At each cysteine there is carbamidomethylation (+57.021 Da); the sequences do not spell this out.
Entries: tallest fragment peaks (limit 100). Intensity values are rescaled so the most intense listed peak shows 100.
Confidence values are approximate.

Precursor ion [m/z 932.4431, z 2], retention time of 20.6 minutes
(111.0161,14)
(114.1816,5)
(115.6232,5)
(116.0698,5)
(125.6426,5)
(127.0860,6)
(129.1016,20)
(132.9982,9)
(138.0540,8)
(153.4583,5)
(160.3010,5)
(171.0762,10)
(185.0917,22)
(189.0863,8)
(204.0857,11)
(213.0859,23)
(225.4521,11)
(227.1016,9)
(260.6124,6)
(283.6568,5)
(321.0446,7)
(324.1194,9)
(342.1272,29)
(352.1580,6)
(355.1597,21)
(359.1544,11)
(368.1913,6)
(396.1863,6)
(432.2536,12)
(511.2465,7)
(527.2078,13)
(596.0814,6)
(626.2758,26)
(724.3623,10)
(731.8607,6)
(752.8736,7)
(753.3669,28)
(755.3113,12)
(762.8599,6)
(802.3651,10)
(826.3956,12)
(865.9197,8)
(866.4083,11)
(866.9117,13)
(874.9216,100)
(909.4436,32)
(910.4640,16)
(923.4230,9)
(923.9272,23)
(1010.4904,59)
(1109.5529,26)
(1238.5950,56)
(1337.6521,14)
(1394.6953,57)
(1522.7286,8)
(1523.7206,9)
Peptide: DPEQGVEVTGQYEREK
Certainty: 0.99
Also possible: none in contention
Modified residues: none
From protein: Inter-alpha-trypsin inhibitor heavy chain H4 (ITIH4, Q14624)
Location: 762-777
Taxon: Homo sapiens
Observed mass: 1862.872 Da
Marked peaks:
m/z 432.2536: y3
m/z 724.3623: y5
m/z 909.4436: y7
m/z 1010.4904: y8
m/z 1109.5529: y9
m/z 1238.5950: y10
m/z 1337.6521: y11
m/z 1394.6953: y12
m/z 1522.7286: y13
m/z 826.3956: y14++
m/z 874.9216: y15++
m/z 213.0859: b2
m/z 342.1272: b3
m/z 527.2078: b5
m/z 626.2758: b6
m/z 755.3113: b7
m/z 129.1016: y1-H2O
m/z 752.8736: y13-H2O++
m/z 753.3669: y13-NH3++
m/z 865.9197: y15-H2O++
m/z 866.4083: y15-NH3++
m/z 324.1194: b3-H2O
m/z 185.0917: a2
m/z 923.4230: prec-H2O++
m/z 923.9272: prec-NH3++
m/z 227.1016: internal-PE
m/z 355.1597: internal-PEQ
m/z 511.2465: internal-PEQGV
m/z 866.9117: y15-NH3++ iso1
m/z 1523.7206: y13 iso1

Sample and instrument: Sampled organism(s): Homo sapiens. Experimental condition: material: urine; clinical group: healthy; extract: protein fraction (ultrafiltration retentate, digested); fraction: fraction 6; method: LC-MS/MS, Q Exactive. Which fragmentation method? HCD.